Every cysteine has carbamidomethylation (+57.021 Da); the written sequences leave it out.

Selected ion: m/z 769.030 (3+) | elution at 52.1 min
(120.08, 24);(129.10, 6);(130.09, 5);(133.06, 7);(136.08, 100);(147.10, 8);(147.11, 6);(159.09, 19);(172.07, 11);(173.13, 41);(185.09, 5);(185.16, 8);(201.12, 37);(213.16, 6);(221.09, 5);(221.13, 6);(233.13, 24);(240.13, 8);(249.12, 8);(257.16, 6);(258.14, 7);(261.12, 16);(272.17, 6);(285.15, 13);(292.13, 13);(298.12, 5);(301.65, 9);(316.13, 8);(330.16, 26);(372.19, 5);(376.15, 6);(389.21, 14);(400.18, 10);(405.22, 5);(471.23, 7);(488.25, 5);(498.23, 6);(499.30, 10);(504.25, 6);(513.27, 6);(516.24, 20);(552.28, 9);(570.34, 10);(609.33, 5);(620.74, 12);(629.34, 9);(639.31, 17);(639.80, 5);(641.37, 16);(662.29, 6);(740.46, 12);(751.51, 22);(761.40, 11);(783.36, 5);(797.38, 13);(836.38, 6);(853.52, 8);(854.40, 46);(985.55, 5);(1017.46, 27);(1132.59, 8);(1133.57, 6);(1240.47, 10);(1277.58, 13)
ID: SLEWIGNIDPYYGGTSYNQK, firm
Mods: none
Monoisotopic mass: 2304.0699 Da
Matched intensity: 66%
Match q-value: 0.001
Interpreted peaks:
147.11: y1
389.21: y3
552.28: y4
639.31: y5
797.38: y7
854.40: y8
1017.46: y9
1277.58: y11
201.12: b2
330.16: b3
516.24: b4
629.34: b5
129.10: y1-H2O
130.09: y1-NH3
257.16: y2-H2O
258.14: y2-NH3
372.19: y3-NH3
836.38: y8-H2O
498.23: b4-H2O
783.36: b7-NH3
173.13: a2
488.25: a4
172.07: internal-GN
221.09: internal-YG
233.13: internal-PY-CO
261.12: internal-PY
285.15: internal-IGN
298.12: internal-EW-H2O
316.13: internal-EW
376.15: internal-DPY
400.18: internal-GNID
136.08: imm. Y
159.09: imm. W

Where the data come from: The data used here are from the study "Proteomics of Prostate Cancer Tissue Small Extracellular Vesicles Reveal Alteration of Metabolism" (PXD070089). Sample source (organism): Mus musculus. The protease here was trypsin. For these measurements the instrument was Q Exactive HF and fragmentation was done by HCD.